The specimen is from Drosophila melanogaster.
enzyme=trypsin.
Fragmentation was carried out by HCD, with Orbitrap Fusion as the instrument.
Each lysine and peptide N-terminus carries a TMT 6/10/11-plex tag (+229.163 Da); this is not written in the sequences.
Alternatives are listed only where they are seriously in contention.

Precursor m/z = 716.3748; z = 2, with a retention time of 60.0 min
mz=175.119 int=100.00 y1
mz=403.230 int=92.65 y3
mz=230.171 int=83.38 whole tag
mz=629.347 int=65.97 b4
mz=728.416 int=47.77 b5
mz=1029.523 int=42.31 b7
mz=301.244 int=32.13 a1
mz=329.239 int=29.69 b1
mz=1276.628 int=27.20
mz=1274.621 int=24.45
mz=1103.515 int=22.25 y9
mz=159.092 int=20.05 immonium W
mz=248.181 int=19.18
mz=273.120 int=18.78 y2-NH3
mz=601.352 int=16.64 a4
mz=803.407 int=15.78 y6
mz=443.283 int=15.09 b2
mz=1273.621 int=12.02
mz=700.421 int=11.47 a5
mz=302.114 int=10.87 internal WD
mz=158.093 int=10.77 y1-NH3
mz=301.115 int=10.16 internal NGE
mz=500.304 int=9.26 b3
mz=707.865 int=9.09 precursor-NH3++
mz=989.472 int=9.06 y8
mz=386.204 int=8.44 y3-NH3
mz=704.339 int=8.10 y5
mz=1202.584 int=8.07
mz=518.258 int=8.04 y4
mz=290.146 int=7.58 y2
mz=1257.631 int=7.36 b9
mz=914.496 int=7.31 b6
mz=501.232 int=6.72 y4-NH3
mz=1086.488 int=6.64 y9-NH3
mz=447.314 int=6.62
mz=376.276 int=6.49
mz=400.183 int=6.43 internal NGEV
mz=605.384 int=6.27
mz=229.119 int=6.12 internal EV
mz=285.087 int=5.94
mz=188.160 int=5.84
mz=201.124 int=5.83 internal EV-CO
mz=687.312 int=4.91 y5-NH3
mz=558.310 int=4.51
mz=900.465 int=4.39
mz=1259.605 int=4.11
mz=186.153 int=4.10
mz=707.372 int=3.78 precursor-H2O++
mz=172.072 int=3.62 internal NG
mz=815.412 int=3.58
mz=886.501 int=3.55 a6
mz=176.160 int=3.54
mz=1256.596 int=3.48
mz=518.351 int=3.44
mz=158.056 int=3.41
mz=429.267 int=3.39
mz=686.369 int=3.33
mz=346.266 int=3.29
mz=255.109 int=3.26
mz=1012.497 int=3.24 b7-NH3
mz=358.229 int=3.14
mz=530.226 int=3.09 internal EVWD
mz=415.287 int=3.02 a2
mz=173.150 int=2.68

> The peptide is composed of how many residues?
A total of 10 residues.

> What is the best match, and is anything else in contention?
VNGEVWDLDR (almost certain, 99%)

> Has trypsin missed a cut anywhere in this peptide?
It has none.

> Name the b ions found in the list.
b1, b2, b3, b4, b5, b6, b7 and b9.